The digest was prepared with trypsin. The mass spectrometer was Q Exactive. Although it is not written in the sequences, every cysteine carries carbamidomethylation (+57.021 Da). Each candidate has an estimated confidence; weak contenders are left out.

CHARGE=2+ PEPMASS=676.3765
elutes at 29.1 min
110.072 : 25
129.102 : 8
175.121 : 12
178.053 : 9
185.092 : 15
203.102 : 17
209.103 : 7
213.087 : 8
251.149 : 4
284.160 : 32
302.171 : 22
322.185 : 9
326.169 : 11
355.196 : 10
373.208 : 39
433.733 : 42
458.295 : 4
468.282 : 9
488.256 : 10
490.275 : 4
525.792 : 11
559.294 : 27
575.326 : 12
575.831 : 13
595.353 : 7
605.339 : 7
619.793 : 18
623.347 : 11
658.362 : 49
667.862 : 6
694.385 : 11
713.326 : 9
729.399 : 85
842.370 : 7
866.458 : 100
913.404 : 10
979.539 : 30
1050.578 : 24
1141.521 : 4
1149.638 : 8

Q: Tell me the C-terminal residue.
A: The residue is arginine (R).

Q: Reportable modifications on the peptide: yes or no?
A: No reportable modification.

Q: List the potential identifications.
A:
1. TTVALHAVANAQR	99%

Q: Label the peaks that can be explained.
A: y1 at 175.121; y4 at 488.256; y5 at 559.294; y6 at 658.362; y7 at 729.399; y8 at 866.458; y8++ at 433.733; y9 at 979.539; y9++ at 490.275; y10 at 1050.578; y10++ at 525.792; y11 at 1149.638; y11++ at 575.326; b2 at 203.102; b3 at 302.171; b4 at 373.208; b6 at 623.347; b7 at 694.385; b2-H2O at 185.092; b3-H2O at 284.160; b4-H2O at 355.196; b5-H2O at 468.282; b6-H2O at 605.339; a6 at 595.353; p-NH3++ at 667.862; int HA at 209.103; int LH at 251.149; int ALH at 322.185; immonium H at 110.072; y11++ 13C at 575.831

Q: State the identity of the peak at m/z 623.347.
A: The peak at m/z 623.347 is the ion b6, which here means the first 6 residues (TTVALH), charge 1+.

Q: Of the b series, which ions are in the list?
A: b2, b3, b4, b6 and b7.

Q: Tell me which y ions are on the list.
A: y1, y4, y5, y6, y7, y8, y9, y10 and y11.